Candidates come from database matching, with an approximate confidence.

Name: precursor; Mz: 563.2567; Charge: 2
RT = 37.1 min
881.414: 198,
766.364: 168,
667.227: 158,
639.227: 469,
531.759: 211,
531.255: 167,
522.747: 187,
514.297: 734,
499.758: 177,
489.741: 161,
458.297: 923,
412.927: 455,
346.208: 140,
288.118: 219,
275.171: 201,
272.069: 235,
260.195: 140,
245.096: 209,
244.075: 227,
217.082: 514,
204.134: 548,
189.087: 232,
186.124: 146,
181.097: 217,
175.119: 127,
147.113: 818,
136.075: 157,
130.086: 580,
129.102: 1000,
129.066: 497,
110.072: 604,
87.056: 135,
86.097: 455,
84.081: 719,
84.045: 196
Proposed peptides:
#1 M[Oxidation]PGM[Oxidation]YPAAAGK: high, 99%
Modified residues: oxidation on M1 and oxidation on M4
Chemical formula: C48H76N12O15S2
Calculated monoisotopic mass: 1124.4995 Da
Error: -0.5 ppm
Explained intensity: 50%
Bonds covered: 7 of 10
From protein: Photosystem II 12 kDa extrinsic protein (THAPSDRAFT_2848, B8BVI4)
Position in protein: 84-94
Stretches of unproven order: G3-Y5, P6-A7
Fragment annotation: Imm-K-NH3 (84.081) | y1-H2O (129.102) | y1-NH3 (130.086) | Imm-Y (136.075) | y1 (147.113) | b2-CH4SO (181.097) | y2-H2O (186.124) | y2 (204.134) | b2 (245.096) | y3 (275.171) | y4 (346.208) | y10++ (489.741) | y6 (514.297) | parent-CH4SO++ (531.255) | parent-CH4SO++ M+1 (531.759) | y9 (881.414)

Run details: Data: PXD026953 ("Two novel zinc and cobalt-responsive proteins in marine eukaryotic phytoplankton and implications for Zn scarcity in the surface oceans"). Proteins were proteolysed with trypsin. Spectra were acquired on Q Exactive.